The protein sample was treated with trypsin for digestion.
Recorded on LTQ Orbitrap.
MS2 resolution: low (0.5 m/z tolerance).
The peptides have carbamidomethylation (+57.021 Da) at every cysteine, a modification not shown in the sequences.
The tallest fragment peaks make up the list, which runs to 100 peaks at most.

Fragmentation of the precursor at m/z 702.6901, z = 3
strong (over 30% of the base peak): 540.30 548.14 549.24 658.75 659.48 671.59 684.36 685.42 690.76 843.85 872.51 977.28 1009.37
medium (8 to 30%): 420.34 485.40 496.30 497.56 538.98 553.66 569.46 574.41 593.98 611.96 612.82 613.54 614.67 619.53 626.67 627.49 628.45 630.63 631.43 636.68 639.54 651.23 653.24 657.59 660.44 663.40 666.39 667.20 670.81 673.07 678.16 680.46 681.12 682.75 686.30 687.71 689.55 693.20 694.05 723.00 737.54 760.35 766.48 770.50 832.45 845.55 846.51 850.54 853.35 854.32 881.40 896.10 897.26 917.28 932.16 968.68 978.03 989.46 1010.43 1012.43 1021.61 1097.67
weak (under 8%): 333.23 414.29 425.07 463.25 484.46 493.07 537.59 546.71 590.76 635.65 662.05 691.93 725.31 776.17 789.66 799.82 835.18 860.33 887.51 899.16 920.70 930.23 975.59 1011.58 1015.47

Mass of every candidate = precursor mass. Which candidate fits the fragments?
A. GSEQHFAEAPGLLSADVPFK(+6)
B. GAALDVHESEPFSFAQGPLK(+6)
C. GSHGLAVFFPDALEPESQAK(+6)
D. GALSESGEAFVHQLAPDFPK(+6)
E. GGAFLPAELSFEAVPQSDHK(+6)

Choice B, GAALDVHESEPFSFAQGPLK(+6). Number of matched b and y ions: 8 for A, 19 for B, 3 for C, 5 for D and 5 for E.

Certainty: 99%
Explained peaks: [(1009.37, "b10"), (549.24, "y10²⁺"), (977.28, "b19²⁺"), (872.51, "b17²⁺"), (843.85, "b16²⁺"), (548.14, "y5"), (853.35, "y8"), (420.34, "y4"), (766.48, "y7"), (657.59, "y12²⁺"), (553.66, "b11²⁺"), (989.46, "y18²⁺"), (670.81, "b13²⁺"), (1010.43, "b10 13C"), (1097.67, "y10"), (854.32, "y8 13C")]